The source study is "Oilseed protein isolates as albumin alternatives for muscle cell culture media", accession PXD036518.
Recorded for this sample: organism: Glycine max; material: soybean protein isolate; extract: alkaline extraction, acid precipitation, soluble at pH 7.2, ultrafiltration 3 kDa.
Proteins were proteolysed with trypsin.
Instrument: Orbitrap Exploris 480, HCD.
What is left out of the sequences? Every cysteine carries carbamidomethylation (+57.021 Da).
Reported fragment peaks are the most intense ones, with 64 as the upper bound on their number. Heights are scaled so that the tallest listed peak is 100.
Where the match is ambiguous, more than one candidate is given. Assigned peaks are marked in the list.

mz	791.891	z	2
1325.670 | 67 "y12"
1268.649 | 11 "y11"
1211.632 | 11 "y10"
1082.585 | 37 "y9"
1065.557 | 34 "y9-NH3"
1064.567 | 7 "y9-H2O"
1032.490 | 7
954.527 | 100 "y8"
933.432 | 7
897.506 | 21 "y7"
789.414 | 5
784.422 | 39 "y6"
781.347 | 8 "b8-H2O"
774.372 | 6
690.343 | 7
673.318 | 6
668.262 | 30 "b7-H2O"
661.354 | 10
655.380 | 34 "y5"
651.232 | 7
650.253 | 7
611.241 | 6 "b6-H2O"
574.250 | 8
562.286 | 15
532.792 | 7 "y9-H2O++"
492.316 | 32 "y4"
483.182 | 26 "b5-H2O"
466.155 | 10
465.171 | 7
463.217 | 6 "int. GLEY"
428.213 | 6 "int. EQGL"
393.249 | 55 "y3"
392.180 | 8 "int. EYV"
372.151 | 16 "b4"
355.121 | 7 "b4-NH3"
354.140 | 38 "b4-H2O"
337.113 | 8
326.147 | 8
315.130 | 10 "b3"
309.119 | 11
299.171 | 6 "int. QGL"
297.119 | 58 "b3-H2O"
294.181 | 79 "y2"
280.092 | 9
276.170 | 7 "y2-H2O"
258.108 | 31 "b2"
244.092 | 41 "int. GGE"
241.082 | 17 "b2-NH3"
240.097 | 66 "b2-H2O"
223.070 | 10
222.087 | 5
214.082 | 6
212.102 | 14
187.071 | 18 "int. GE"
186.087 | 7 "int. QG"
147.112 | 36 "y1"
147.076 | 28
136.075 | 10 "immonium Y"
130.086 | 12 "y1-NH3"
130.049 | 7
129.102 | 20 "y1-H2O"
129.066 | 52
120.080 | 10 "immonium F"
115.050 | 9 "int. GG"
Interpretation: EQGGEQGLEYVVFK (prob. 0.99)
Modified residues: none
Formula: C71H107N17O24
Matched intensity: 80%
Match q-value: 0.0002
Precursor neutral mass: 1581.767 Da
Order taken from the database: E1-Q2